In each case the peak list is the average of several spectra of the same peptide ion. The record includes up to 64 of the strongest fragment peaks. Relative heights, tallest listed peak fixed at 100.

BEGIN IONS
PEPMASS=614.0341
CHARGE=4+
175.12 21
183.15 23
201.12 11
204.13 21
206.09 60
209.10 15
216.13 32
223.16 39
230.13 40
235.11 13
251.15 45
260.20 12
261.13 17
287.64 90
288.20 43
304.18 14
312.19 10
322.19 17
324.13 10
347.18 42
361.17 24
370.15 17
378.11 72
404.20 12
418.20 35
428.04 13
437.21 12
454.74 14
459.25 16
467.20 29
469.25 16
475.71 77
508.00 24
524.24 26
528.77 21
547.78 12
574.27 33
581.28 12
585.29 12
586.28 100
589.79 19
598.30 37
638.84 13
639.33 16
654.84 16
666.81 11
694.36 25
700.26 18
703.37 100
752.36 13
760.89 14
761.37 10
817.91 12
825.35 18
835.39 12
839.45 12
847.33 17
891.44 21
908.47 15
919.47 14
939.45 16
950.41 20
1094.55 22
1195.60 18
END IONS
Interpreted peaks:
204.13	y2
752.36	y12 2+
251.15	b2
322.19	b3
459.25	b4
230.13	b4 2+
574.27	b5
287.64	b5 2+
361.17	b6 2+
835.39	b7
418.20	b7 2+
950.41	b8
475.71	b8 2+
524.24	b9 2+
304.18	b3-H2O
467.20	b8-NH3 2+
223.16	a2
312.19	PLT internal
324.13	AHD internal
437.21	IAHD internal
Match: HIAHDFNDPLTWSH[Phospho]NRVEGK (90%)
Modified residues: phosphorylation on H14
Monoisotopic mass: 2452.1074 Da
Residues the ladder does not order: H1-I2, L10-E18, G19-K20

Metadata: The specimen is from Escherichia coli. Fragmentation was carried out by HCD.